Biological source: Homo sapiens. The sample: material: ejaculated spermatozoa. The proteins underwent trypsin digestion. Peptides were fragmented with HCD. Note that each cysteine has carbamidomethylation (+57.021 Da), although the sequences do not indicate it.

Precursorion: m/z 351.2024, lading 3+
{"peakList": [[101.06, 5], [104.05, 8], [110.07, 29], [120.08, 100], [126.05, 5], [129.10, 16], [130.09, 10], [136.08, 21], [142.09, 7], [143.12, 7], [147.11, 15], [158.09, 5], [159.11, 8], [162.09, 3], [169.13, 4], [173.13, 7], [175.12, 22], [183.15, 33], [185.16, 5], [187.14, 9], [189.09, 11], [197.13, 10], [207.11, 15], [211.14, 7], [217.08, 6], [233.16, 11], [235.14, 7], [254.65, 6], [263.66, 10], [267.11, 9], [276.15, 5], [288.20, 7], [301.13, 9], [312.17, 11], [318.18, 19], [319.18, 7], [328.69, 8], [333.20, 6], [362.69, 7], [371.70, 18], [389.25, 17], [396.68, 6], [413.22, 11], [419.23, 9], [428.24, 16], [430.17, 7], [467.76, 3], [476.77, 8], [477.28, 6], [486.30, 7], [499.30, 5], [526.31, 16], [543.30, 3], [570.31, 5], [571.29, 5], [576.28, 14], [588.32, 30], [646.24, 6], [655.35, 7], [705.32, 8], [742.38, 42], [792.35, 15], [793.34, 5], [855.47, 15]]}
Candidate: VPLSEHTIR, probability 99%
Modifications: none
Elemental formula: C46H78N14O14
Calculated mass: 1050.5822 Da
Precursor error: +3.0 ppm
Intensity explained: 36%
Backbone bonds with an ion: 8 of 8
Protein match: Actin-like protein 7A (ACTL7A, Q9Y615)
Location: 292-300
Observed mass: 1050.585 Da
What each peak is:
* 175.12 = y1
* 288.20 = y2
* 389.25 = y3
* 526.31 = y4
* 263.66 = y4++
* 655.35 = y5
* 742.38 = y6
* 371.70 = y6++
* 855.47 = y7
* 428.24 = y7++
* 476.77 = y8++
* 318.18 = y8+++
* 197.13 = b2
* 158.09 = y1-NH3
* 254.65 = y4-H2O++
* 319.18 = y5-H2O++
* 362.69 = y6-H2O++
* 419.23 = y7-H2O++
* 467.76 = y8-H2O++
* 169.13 = a2
* 110.07 = immonium H